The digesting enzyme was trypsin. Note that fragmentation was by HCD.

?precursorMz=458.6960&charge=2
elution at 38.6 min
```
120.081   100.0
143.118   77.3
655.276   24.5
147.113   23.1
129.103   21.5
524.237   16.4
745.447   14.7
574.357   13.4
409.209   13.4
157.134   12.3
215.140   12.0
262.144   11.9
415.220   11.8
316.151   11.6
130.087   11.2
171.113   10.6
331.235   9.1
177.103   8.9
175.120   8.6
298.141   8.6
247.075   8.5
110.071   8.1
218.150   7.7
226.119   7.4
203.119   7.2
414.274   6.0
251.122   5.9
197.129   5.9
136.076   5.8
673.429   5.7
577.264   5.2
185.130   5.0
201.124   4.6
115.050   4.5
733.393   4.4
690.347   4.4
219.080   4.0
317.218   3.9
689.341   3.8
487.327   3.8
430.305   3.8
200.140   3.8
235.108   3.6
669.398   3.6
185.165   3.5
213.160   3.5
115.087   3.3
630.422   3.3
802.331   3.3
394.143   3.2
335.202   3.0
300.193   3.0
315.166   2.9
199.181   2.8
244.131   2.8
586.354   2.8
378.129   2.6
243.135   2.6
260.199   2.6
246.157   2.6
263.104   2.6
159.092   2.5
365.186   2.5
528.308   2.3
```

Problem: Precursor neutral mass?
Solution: In daltons, 915.377, from (m/z − 1.00728) × 2.

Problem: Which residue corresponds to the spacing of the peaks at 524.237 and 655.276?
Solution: Taking the difference yields 131.039, in agreement with methionine (M), residue mass 131.040.

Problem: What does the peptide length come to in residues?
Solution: Number of residues: 8.

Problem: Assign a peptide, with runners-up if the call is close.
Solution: GGFMDFDK
Confidence: confident, 99%
Competing matches: n/a

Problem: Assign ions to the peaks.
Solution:
b2+	115.05
imm. F	120.08
y1-H2O+	129.10
y1-NH3+	130.09
y1+	147.11
y2-H2O+	244.13
internal DFD	378.13
internal FMD	394.14
y3+	409.21
y4+	524.24
y5+	655.28

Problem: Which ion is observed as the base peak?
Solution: The ion imm. F accounts for m/z 120.081: the immonium ion of phenylalanine.